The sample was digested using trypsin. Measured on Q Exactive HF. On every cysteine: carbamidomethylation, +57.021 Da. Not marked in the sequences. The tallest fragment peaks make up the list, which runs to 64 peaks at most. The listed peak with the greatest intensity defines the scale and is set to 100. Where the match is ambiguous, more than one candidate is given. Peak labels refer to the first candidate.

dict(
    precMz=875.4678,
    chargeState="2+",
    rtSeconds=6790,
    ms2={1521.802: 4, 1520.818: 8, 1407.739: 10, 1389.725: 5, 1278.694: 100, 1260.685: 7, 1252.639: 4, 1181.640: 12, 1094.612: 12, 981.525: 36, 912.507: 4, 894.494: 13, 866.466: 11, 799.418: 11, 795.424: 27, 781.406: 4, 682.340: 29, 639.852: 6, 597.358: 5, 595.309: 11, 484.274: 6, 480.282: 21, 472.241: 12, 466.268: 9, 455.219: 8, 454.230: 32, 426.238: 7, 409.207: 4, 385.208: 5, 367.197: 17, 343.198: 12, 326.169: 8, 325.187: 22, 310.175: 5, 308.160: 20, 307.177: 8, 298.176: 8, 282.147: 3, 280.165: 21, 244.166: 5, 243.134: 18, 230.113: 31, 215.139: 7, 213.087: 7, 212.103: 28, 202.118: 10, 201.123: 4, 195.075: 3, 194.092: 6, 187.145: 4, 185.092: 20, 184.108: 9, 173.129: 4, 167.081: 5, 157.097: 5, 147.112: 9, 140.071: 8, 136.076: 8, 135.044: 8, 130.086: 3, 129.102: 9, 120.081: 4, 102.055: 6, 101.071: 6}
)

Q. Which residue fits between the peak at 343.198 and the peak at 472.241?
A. Taking the difference yields 129.043, in agreement with glutamate (E), residue mass 129.043.

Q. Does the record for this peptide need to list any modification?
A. Negative.

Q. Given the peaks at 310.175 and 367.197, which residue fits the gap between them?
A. The interval measures 57.022 and matches glycine (G), residue mass 57.021.

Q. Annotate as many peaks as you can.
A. y(1) = 147.112; y(2) = 310.175; y(3) = 367.197; y(4) = 480.282; y(5) = 595.309; y(6) = 682.340; y(7) = 795.424; y(8) = 894.494; y(9) = 981.525; y(10) = 1094.612; y(11) = 1181.640; y(12) = 1278.694; y(12)++ = 639.852; y(13) = 1407.739; y(14) = 1520.818; b(2) = 230.113; b(3) = 343.198; b(4) = 472.241; y(1)-H2O = 129.102; y(1)-NH3 = 130.086; y(12)-H2O = 1260.685; y(13)-H2O = 1389.725; b(2)-H2O = 212.103; b(2)-NH3 = 213.087; b(3)-H2O = 325.187; b(3)-NH3 = 326.169; b(4)-H2O = 454.230; b(12)-H2O = 1252.639; a(1) = 101.071; a(2) = 202.118; prec-H2O++ = 866.466; internal-PS-CO = 157.097; internal-PS-H2O = 167.081; internal-SI-CO = 173.129; internal-PS = 185.092; internal-TL-CO = 187.145; internal-SI = 201.123; internal-TL = 215.139; internal-LE = 243.134; internal-PSI-H2O = 280.165; internal-PSI = 298.176; internal-PSIS = 385.208; internal-PSISV = 484.274; internal-PSISVI = 597.358; Imm-E = 102.055; Imm-Y = 136.076

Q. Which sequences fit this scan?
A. QTLEPSISVISDLGYK (high, 99%)